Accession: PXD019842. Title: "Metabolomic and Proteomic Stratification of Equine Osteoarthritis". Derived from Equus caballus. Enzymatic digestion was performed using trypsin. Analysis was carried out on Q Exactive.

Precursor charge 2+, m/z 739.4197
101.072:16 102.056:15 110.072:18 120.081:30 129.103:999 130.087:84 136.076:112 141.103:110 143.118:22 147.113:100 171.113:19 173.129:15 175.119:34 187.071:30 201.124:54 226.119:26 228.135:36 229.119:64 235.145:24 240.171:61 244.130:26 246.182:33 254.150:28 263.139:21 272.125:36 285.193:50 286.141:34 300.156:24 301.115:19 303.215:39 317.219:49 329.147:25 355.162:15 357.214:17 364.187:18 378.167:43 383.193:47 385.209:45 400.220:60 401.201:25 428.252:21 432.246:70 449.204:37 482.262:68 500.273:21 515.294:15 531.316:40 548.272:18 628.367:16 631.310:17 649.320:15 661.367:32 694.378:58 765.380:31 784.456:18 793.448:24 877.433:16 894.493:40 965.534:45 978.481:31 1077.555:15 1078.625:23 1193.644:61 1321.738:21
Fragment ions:
147.113 → y1
246.182 → y2
317.219 → y3
432.246 → y4
531.316 → y5
694.378 → y6
793.448 → y7
894.493 → y8
965.534 → y9
1078.625 → y10
1193.644 → y11
1321.738 → y12
661.367 → y12(2+)
285.193 → b2
400.220 → b3
784.456 → b7
130.087 → y1-NH3
383.193 → b3-NH3
129.103 → a1
143.118 → internal AV-CO
171.113 → internal AV
173.129 → internal TV-CO
187.071 → internal DA
201.124 → internal TV
229.119 → internal DL
235.145 → internal VY-CO
244.130 → internal KD
263.139 → internal VY
286.141 → internal VDA
300.156 → internal DLA
357.214 → internal KDL
364.187 → internal TVY
378.167 → internal YVD
385.209 → internal VDAV
401.201 → internal DLAT
428.252 → internal KDLA
449.204 → internal YVDA
136.076 → Y immonium
Ranking:
- [Carbamidomethyl]-VKDLATVYVDAVK, 90%
Error: +4.1 ppm
Intensity explained: 76%
Bonds covered: 12 of 12